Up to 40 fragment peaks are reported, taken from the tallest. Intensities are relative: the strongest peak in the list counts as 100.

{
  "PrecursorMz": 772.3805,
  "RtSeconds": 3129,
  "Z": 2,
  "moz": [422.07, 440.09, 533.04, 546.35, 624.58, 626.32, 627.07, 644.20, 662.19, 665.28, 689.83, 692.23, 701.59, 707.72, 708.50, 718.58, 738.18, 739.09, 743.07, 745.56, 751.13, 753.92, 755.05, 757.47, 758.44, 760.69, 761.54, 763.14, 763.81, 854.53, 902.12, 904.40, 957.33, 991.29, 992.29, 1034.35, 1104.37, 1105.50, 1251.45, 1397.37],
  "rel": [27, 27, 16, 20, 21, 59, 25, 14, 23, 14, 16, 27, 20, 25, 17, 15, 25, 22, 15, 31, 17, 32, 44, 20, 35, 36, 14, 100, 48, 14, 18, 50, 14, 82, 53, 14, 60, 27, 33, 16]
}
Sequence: EYFLSEIEEEKK
Estimated confidence: 0.99
Monoisotopic mass: 1542.7454 Da | Precursor error: +0.7 ppm | Explained intensity: 53% | Observed mass: 1542.746 Da | Stretches of unproven order: E6-I7, E9-K11
Fragment ions: {"y(4)": 533.04, "y(5)": 662.19, "y(7)": 904.40, "y(8)": 991.29, "y(9)": 1104.37, "y(10)": 1251.45, "y(10)(2+)": 626.32, "y(11)(2+)": 707.72, "b(3)": 440.09, "b(11)": 1397.37, "y(5)-H2O": 644.20, "b(3)-H2O": 422.07, "b(6)-H2O": 751.13, "p-H2O(2+)": 763.14, "y(8) isotope": 992.29, "y(9) isotope": 1105.50}

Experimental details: The protease here was trypsin. Fragmented using CID. The fragment scans are low resolution (about ±0.5 m/z).